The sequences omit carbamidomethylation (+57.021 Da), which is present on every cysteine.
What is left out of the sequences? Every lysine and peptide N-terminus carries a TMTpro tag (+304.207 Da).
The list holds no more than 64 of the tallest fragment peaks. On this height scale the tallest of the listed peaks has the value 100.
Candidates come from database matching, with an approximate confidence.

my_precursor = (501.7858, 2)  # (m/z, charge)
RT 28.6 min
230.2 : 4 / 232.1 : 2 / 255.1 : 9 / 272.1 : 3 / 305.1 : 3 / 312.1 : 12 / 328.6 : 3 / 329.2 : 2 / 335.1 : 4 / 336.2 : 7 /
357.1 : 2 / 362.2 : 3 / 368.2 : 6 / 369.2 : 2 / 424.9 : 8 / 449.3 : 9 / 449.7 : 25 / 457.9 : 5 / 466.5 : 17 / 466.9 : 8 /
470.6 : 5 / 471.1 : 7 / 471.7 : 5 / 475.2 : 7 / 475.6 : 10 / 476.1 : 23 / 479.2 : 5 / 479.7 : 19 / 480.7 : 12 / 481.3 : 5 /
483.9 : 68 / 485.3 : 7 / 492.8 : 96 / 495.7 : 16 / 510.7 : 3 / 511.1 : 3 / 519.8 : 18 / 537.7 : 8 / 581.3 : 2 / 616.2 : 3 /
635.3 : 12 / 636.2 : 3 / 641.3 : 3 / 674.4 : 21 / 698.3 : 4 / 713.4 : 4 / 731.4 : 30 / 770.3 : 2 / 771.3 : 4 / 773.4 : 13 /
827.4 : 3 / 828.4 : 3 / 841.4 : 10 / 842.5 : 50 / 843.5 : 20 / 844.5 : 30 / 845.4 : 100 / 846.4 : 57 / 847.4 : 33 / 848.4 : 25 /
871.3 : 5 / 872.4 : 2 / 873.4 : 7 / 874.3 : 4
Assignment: GGGPTGPR
Estimated confidence: 0.95
Mass error: -0.8 ppm
Explained intensity: 23%
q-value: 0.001
Stretches of unproven order: P4-T5
Marked peaks: 272.1 -> y2, 329.2 -> y3, 641.3 -> y7, 362.2 -> b1, 476.1 -> b3, 674.4 -> b5, 731.4 -> b6, 828.4 -> b7, 713.4 -> b6-H2O, 255.1 -> y2-NH3 or y5-H2O²⁺, 312.1 -> y3-NH3 or y7-H2O²⁺, 492.8 -> precursor-H2O²⁺

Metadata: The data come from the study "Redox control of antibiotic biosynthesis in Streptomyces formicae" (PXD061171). Species of origin: Streptomyces formicae. Conditions of this sample: material: whole-cell biomass; medium: SFM agar; time: 5 days growth. Digestion protease: trypsin. Recorded with CID fragmentation (instrument: Orbitrap Eclipse). Fragment m/z values are accurate only to about 0.5.